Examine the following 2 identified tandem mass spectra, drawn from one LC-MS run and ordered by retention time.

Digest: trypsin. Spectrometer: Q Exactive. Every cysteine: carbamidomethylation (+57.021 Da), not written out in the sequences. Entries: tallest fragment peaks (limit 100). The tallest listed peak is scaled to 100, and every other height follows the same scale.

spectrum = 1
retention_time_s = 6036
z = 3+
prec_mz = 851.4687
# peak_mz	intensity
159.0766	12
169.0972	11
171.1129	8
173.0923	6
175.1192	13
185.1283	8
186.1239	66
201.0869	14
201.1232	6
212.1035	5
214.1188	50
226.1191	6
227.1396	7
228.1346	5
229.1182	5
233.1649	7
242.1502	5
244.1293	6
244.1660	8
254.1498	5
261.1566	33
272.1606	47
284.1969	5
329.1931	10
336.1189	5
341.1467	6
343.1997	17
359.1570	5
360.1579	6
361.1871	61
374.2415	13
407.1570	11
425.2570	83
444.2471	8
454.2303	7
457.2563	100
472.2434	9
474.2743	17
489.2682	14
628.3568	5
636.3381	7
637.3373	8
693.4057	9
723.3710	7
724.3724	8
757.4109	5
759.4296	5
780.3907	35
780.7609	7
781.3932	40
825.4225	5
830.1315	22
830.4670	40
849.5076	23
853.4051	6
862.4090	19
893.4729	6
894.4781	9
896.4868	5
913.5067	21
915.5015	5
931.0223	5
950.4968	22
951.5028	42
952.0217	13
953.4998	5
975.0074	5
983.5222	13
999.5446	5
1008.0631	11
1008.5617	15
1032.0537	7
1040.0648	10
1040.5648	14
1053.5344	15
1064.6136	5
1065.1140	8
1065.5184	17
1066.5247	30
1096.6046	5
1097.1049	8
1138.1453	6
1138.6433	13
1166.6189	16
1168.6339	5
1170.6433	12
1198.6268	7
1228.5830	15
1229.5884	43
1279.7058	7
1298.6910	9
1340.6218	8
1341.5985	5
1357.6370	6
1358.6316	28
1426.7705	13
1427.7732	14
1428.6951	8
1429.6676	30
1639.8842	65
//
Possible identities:
1. NVFIIGATNRPDIIDPALM[Oxidation]RPGR [90%]
Chemical formula: C112H186N34O32S
Error: +5.9 ppm
Observed mass: 2551.384 Da
Residues whose order the peaks leave open: N1-V2, G6-D12, I13-D15, P16-R20, P21-G22
Assigned peaks: y(8)^2 (457.26), y(8)-CH4SO^2 (425.26), a(2) (186.12), b(15) (1639.88), b(3) (361.19), b(2) (214.12), prec-CH4SO^3 13C (830.47), y(8)-CH4SO (849.51), prec-CH4SO^3 (830.13), y(8) (913.51), int(IGAT) (343.20), b(4) (474.27), y(19)-CH4SO^2 13C (1008.56), y(19)^2 13C (1040.56), b(18)-H2O^2 (952.02), y(18)^2 (983.52), int(FII) (374.24), y(1) (175.12), y(19)-CH4SO^2 (1008.06), y(19)^2 (1040.06), y(3) (329.19), b(12) (1298.69), y(20)^2 13C (1097.10), y(18)-NH3^2 (975.01), int(IGA) (242.15), y(8)-NH3 (896.49), int(IIG) (284.20), y(20)^2 (1096.60)

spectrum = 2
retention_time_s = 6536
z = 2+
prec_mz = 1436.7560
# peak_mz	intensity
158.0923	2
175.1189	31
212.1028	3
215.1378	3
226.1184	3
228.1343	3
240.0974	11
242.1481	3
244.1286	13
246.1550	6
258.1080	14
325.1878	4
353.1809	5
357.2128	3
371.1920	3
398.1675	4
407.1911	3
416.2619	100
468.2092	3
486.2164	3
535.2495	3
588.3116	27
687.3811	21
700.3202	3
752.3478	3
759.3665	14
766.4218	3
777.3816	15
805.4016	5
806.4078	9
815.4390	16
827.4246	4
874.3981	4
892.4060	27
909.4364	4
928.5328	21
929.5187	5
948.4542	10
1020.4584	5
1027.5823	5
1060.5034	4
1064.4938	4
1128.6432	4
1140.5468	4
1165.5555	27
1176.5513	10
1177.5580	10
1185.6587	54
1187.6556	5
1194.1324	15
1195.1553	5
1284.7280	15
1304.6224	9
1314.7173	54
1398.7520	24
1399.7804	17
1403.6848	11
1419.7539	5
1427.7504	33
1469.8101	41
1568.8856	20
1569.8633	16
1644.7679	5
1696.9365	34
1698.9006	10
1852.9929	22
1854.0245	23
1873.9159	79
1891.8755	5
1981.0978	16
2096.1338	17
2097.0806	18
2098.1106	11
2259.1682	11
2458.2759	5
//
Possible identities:
1. EQIDKYDQGVQVANVGTVLQVGDGIAR [99%]
Chemical formula: C123H202N36O43
Error: +8.6 ppm
Observed mass: 2871.497 Da
Residues whose order the peaks leave open: E1-Q2, G9-V10, G22-D23, G24-I25
Assigned peaks: y(4) (416.26), y(12) (1185.66), y(15) (1469.81), y(17) (1696.94), prec-H2O^2 (1427.75), y(1) (175.12), y(6) (588.31), b(7) (892.41), y(14) (1398.75), y(19) (1852.99), y(9) (928.53), y(7) (687.38), y(16) (1568.89), y(21) (2096.13), y(8) (815.44), y(20) (1981.10), b(6) (777.38), y(13) (1284.73), y(23)^2 (1194.13), b(2) (258.11), b(6)-H2O (759.37), int(DK) (244.13), b(2)-H2O (240.10), y(22) (2259.17), b(12) (1403.68), b(10) 13C (1177.56), b(10) (1176.55), b(11) (1304.62), y(2) (246.16), b(3)-H2O (353.18), b(8) (1020.46), y(10) (1027.58), y(11) (1128.64), b(7)-H2O (874.40), b(4) (486.22), b(4)-H2O (468.21), int(QI) (242.15), int(DKY) (407.19), b(3) (371.19), int(IDK) (357.21), int(KYDQ) (535.25), int(VQ) (228.13), y(1)-NH3 (158.09)